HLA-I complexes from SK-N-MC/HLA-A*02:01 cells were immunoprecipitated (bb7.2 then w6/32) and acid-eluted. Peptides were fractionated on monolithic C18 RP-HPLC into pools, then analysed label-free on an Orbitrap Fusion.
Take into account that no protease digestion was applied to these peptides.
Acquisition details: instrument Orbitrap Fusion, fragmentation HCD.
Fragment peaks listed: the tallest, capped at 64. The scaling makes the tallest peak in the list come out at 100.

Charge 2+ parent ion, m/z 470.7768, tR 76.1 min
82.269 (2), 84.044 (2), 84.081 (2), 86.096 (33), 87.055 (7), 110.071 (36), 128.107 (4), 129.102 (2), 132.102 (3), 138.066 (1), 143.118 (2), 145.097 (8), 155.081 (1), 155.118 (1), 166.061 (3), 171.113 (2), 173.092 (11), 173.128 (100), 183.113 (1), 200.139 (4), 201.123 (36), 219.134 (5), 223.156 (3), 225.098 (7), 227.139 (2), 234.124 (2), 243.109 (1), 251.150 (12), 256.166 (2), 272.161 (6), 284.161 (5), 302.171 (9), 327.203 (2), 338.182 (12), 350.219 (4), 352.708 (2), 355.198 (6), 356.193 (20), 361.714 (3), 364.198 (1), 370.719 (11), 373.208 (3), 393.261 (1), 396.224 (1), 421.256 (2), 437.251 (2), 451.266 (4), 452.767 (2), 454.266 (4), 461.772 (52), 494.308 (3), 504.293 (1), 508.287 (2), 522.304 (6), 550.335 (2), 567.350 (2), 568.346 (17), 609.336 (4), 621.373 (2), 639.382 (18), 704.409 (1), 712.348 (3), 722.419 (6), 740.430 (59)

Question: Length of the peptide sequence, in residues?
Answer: Peptide length = 9 residues.

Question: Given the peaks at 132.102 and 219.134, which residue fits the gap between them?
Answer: Gap 87.032: serine (S), residue mass 87.032.

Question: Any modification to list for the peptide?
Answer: No reportable modification.

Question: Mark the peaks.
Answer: 132.102: y1 +L, 219.134: y2 +S, 356.193: y3 +H, 568.346: y5 +VL, 639.382: y6 +A, 740.430: y7 +T, 370.719: y7²⁺, 201.123: b2 +SL, 302.171: b3 +T, 373.208: b4 +A, 722.419: b7 +VLH, 361.714: b7²⁺, 338.182: y3-H2O, 451.266: y4-H2O, 550.335: y5-H2O, 621.373: y6-H2O, 183.113: b2-H2O, 284.161: b3-H2O, 355.198: b4-H2O, 454.266: b5-H2O, 567.350: b6-H2O, 704.409: b7-H2O, 352.708: b7-H2O²⁺, 396.224: b8-H2O²⁺, 173.128: a2, 461.772: parent-H2O²⁺, 143.118: AV-CO internal, 145.097: TA-CO internal, 155.081: TA-H2O internal, 171.113: AV internal, 173.092: TA internal, 223.156: LH-CO internal, 225.098: HS internal, 251.150: LH internal, 272.161: TAV internal, 350.219: VLH internal, 421.256: AVLH internal, 437.251: VLHS internal, 86.096: immonium L/I, 110.071: immonium H

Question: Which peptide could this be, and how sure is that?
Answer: SLTAVLHSL (confidence 0.99)

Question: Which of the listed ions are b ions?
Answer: b2, b3, b4 and b7.

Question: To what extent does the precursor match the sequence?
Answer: The error is +0.1 ppm relative to the theoretical m/z of 470.7767.

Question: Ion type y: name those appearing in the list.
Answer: y1, y2, y3, y5, y6 and y7.